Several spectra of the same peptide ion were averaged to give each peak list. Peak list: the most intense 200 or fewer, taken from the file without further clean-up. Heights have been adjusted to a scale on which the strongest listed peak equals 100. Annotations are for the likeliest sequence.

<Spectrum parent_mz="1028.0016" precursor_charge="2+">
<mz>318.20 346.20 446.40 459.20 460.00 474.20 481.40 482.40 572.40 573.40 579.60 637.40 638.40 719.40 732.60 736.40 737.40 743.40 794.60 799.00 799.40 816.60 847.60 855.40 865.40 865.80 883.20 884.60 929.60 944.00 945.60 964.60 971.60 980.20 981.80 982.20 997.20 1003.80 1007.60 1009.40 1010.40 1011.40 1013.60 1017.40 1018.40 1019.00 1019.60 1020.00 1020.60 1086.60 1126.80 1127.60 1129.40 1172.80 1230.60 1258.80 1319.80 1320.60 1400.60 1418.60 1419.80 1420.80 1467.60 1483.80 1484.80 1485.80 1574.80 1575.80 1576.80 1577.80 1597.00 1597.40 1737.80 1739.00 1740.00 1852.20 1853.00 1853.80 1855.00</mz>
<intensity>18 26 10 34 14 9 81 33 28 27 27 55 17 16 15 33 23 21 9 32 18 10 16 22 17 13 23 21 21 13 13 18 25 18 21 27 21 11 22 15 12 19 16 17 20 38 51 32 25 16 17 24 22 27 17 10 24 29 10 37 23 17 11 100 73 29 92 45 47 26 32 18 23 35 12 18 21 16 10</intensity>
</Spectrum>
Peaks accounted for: 481.40 = y4+, 637.40 = y6+, 736.40 = y7+, 1126.80 = y11+, 1483.80 = y14+, 1597.00 = y15+, 799.00 = y15++, 855.40 = y16++, 346.20 = b3+, 459.20 = b4+, 572.40 = b5+, 929.60 = b8+, 1172.80 = b11+, 1319.80 = b12+, 1418.60 = b13+, 1574.80 = b15+, 1737.80 = b16+, 719.40 = y7-NH3+, 865.40 = y8-H2O+, 1400.60 = b13-H2O+, 318.20 = y3+ or a3+, 1019.00 = parent-H2O++, 482.40 = y4+ isotope, 638.40 = y6+ isotope, 1484.80 = y14+ isotope, 1575.80 = b15+ isotope
Interpretation: DMVILPEMVGSM(+15.99)VGVYNGK
P(correct): 98%
Modifications: oxidation on M12 | Monoisotopic mass: 2053.9887 Da | Bonds covered: 9 of 18

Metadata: Taxonomy: Danio rerio. The technique used to fragment the peptides was CID. Expect fragment mass errors of up to 0.5 m/z.